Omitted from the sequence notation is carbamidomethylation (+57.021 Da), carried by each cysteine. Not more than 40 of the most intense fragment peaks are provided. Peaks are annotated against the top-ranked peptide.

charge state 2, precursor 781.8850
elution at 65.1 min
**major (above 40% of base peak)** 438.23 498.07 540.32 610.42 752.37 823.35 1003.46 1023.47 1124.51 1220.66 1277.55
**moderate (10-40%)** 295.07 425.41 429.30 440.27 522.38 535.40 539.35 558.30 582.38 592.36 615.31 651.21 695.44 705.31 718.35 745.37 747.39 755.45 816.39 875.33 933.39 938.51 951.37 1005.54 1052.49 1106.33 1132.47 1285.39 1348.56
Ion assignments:
535.40 y5
695.44 y6
752.37 y7
823.35 y8
938.51 y9
1052.49 y10
1220.66 y12
1277.55 y13
1348.56 y14
440.27 b5
Sequences that fit:
- TLAGPANDAGCTSLSK - 0.99
Mods: only the fixed ones
Calculated mass: 1561.7406 Da
Precursor error: +9.5 ppm
Explained intensity: 33%
Protein match: Gim5A protein, putative (CGC20_14885, A0A3Q8IVG4)
Species: Leishmania donovani
Stretches of unproven order: T1-L2, T12-K16

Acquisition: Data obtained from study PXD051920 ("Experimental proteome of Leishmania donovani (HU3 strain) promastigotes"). The sample was sourced from Leishmania donovani. Conditions of this sample: strain: HU3; material: promastigote cells; time: mid-logarithmic growth phase; medium: RPMI with 10% fetal bovine serum and hemin. Digestion: trypsin. The peptides were measured on LTQ Orbitrap Velos. Expect fragment mass errors of up to 0.5 m/z.